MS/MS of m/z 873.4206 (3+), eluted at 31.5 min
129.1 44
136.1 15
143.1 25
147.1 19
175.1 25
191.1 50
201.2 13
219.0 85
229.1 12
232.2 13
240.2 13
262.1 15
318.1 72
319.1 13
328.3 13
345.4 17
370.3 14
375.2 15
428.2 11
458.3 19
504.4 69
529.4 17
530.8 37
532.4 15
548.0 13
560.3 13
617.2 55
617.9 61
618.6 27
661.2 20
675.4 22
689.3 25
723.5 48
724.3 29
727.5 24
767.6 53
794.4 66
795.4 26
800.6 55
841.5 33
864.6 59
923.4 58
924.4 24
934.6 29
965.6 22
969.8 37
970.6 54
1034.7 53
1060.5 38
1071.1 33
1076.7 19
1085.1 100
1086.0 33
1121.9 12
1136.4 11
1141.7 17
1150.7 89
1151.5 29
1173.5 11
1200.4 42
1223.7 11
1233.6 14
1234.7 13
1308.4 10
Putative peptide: SMVMTEAQKESTAYHEAGHAIIGR via the M+1 peak
Reliability: very likely, 90%
Close rivals: none
Formula: C110H177N33O37S2
Calculated monoisotopic mass: 2616.2425 Da
Matched intensity: 56%
Fragment annotation: [(1085.1, "y20(2+)"), (1150.7, "y21(2+)"), (219.0, "b2"), (318.1, "b3"), (794.4, "y8"), (923.4, "y9"), (800.6, "y22(3+)"), (767.6, "y21(3+)"), (1034.7, "y19(2+)"), (191.1, "a2"), (723.5, "y7"), (1200.4, "y22(2+)"), (1060.5, "y10"), (530.8, "y10(2+)"), (969.8, "y18(2+)"), (934.6, "y17(2+)"), (724.3, "y7 13C"), (795.4, "y8 13C"), (175.1, "y1"), (924.4, "y9 13C"), (661.2, "b6-H2O"), (458.3, "y4"), (1141.7, "y21-H2O(2+)"), (529.4, "y5"), (136.1, "immonium Y"), (232.2, "y2"), (1223.7, "y11")]

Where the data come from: The sample was digested using trypsin. How were the spectra acquired? On Orbitrap Fusion, using HCD. Fragment m/z values are accurate only to about 0.5.